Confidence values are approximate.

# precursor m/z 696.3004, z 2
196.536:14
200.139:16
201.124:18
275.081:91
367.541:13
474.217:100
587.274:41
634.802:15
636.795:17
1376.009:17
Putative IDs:
- NC[Carbamidomethyl]LYGFYPDDK | 60%
Neutral mass: 1390.586 Da
Annotation: y4+ = 474.217 | b2+ = 275.081

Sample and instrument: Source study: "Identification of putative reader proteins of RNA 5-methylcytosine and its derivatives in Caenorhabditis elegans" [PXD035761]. Sampled organism(s): Caenorhabditis elegans. Conditions of this sample: material: whole worm lysate, RNA bait pulldown; time: gravid adult; medium: NGM plates with E. coli HB101. Enzyme used for proteolysis: trypsin. The spectra were recorded on Q Exactive. Note that fragments of known charge are reported as if singly charged.